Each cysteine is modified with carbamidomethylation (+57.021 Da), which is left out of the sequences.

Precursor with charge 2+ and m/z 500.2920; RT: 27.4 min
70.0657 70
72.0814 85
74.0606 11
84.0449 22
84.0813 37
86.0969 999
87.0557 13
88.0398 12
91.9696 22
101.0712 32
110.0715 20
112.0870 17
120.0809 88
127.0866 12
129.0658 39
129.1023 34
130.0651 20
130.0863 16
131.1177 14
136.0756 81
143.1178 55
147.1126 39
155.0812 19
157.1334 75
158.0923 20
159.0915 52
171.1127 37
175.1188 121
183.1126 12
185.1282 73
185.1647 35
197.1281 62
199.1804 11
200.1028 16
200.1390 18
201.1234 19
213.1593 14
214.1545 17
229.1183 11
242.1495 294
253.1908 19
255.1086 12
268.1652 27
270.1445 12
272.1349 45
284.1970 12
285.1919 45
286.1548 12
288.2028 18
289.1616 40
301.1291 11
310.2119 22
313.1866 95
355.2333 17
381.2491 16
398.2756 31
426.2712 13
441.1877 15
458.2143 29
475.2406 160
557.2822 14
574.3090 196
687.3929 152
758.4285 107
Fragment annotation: 86.0969 is immonium L/I | 242.1495 is b(3) | 574.3090 is y(4) | 475.2406 is y(3) | 687.3929 is y(5) | 175.1188 is y(1) | 758.4285 is y(6) | 313.1866 is b(4) | 72.0814 is immonium V | 157.1334 is int(LA-CO) | 185.1282 is int(LA) | 143.1178 is int(GL-CO) | 159.0915 is immonium W | 285.1919 is a(4) | 272.1349 is y(2)-NH3 | 289.1616 is y(2) | 129.0658 is b(2) | 171.1127 is int(GL) | 185.1647 is int(LV-CO) | 101.0712 is a(2) | 398.2756 is a(5) | 458.2143 is y(3)-NH3 | 158.0923 is y(1)-NH3 | 355.2333 is int(GLAL) | 214.1545 is a(3) | 112.0870 is immonium R-NH3 | 213.1593 is int(LV) | 557.2822 is y(4)-NH3 | 426.2712 is b(5) | 87.0557 is immonium N | 286.1548 is int(VW) | 284.1970 is int(ALV) | 301.1291 is int(WN)
ID: AGLALVWNR [confident, 99%]
Modified residues: none
Monoisotopic mass: 998.5661 Da
Mass error: +3.3 ppm
Intensity explained: 79%
Observed mass: 998.569 Da

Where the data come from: The protease used was trypsin. Recorded with HCD fragmentation (instrument: Q Exactive).